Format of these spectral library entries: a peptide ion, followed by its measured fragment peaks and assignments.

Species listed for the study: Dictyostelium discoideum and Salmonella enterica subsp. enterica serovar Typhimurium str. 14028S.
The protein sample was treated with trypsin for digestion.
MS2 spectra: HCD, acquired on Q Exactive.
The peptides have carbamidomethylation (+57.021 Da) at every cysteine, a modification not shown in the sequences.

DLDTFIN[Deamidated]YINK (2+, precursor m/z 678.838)
- 201.123/100 "a2"
- 229.117/31 "b2"
- 120.080/26 "immonium F"
- 261.155/24 "y2"
- 765.409/17 "y6"
- 652.330/15 "y5"
- 136.075/14 "immonium Y"
- 129.102/13 "y1-H2O"
- 344.144/13 "b3"
- 537.303/12 "y4"
- 912.477/12 "y7"
- 147.112/12 "y1"
- 214.155/12
- 625.870/10
- 1128.559/10 "y9"
- 217.081/10 "internal DT"
- 173.128/10
- 611.868/8
- 392.180/8 "internal IN[Deamidated]Y"
- 130.086/8 "y1-NH3"
- 1114.582/8
- 1013.510/8
- 374.237/8 "y3"
- 1129.546/7
- 183.113/7
- 226.118/6
- 193.097/6
- 244.128/6 "y2-NH3"
- 445.189/6 "b4"
- 376.187/6 "internal FIN[Deamidated]"
- 175.119/6
- 101.071/3
- 233.165/3
- 427.181/3 "b4-H2O"
- 246.180/3
- 346.137/3 "internal DTF-H2O"
- 249.122/3 "internal TF"
- 592.255/3 "b5"
- 187.144/3
- 221.128/3 "internal TF-CO"
- 306.179/3
- 141.102/3
- 185.129/3
- 279.097/2 "internal N[Deamidated]Y"
- 755.316/2
- 391.195/2 "internal YIN"
- 303.168/2
- 116.070/2
- 364.149/2 "internal DTF"
- 227.173/2
- 242.149/2
- 539.247/2 "internal FIN[Deamidated]Y"
- 143.117/2
- 617.357/2
- 159.091/2
- 128.107/2
- 512.244/2
- 228.134/2 "internal IN"
- 189.086/2 "internal DT-CO"
- 574.251/2 "b5-H2O"
- 216.096/2
- 958.502/2
- 357.211/2 "y3-NH3"
- 185.164/2
Confidence: confident

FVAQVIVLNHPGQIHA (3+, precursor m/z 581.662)
- 120.081/100 "immonium F"
- 219.148/93 "a2"
- 200.102/44 "internal AQ"
- 622.327/38 "y6"
- 110.071/35 "immonium H"
- 247.143/34 "b2"
- 299.170/33 "internal VAQ"
- 715.378/23
- 227.114/21 "y2"
- 185.164/19 "internal VI-CO"
- 213.159/18 "internal VI"
- 986.511/16 "y9"
- 599.835/14 "y11++"
- 136.076/13
- 543.294/12 "y10++"
- 714.377/12
- 282.143/11
- 1085.576/11 "y10"
- 143.117/11
- 873.424/11 "y8"
- 228.134/11 "internal QV"
- 333.118/10
- 175.118/10
- 183.076/9
- 129.102/8
- 759.391/8 "y7"
- 1198.663/8 "y11"
- 102.055/8
- 828.458/8
- 300.150/8
- 1086.593/7
- 450.231/7
- 147.112/7
- 859.475/7
- 649.366/7 "y12++"
- 412.253/7 "internal AQVI"
- 132.076/7
- 270.144/7
- 950.494/7
- 533.279/6 "internal PGQIH"
- 200.138/6 "internal QV-CO"
- 210.025/6
- 493.758/6 "y9++"
- 318.180/5 "b3"
- 341.216/5 "internal QVI"
- 746.394/5
- 748.912/5 "y14++"
- 704.885/5 "y13-NH3++"
- 101.071/5 "immonium Q"
- 201.122/5
- 468.248/4 "y4"
- 312.226/4 "internal VIV"
- 741.372/4
- 241.081/4
- 130.086/4
- 183.112/4
- 283.140/4 "internal PGQ"
- 328.185/4
- 215.138/4
- 199.107/4
- 193.097/4
- 335.207/4
- 254.148/4
- 972.552/4
Confidence: confident